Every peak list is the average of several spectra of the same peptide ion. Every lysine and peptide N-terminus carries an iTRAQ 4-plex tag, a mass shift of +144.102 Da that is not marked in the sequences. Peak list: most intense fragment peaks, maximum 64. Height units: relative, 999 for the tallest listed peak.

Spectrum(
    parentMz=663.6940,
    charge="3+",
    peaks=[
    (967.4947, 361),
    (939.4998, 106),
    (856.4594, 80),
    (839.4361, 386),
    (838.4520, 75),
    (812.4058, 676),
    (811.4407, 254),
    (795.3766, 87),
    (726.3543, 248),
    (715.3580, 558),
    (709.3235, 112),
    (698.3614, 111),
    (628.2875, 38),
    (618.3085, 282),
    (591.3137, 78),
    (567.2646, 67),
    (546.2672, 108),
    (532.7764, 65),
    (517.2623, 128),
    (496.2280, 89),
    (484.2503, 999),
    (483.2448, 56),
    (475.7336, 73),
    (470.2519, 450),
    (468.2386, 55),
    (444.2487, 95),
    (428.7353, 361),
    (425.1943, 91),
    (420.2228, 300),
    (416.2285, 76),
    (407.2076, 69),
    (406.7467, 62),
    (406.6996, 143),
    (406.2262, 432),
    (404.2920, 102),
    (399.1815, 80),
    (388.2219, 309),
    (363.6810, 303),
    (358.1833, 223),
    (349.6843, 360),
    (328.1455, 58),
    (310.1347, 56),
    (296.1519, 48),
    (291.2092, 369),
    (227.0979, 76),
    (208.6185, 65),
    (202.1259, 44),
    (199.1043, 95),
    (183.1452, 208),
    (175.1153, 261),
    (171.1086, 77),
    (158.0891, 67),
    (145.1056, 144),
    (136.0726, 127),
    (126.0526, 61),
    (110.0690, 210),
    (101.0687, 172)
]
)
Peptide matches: {"DRFYLQPLPPTEAAAR": 0.99}
Molecular formula: C88[13C]3H141N24[15N]O25; Theoretical neutral mass: 1988.0601 Da; Cleavages seen: 11 of 15; Protein: Oxygen-evolving enhancer protein 3-1, chloroplastic (PSBQ1, Q9XFT3); Species: Arabidopsis thaliana
Interpreted peaks: Imm-Q = 101.07, Imm-Y = 136.07, cleaved tag = 145.11, y1-NH3 = 158.09, PT-CO internal = 171.11, y1 = 175.12, PT internal = 199.10, b2++ = 208.62, PPT internal = 296.15, PTE-H2O internal = 310.13, PTE internal = 328.15, y7++ = 358.18, b4++ = 363.68, y4 = 388.22, PTEA internal = 399.18, b2 = 416.23, b5++ = 420.22, PPTE internal = 425.19, b6-NH3++ = 475.73, b6++ = 484.25, PPTEA internal = 496.23, y5 = 517.26, b7++ = 532.78, b3-NH3 = 546.27, PPTEAA internal = 567.26, y6 = 618.31, a4 = 698.36, b4-NH3 = 709.32, y7 = 715.36, b4 = 726.35, y8-NH3 = 795.38, a5 = 811.44, y8 = 812.41, b5 = 839.44, a6 = 939.50, b6 = 967.49

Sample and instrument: The sample derives from Arabidopsis thaliana. Ion dissociation was performed by HCD.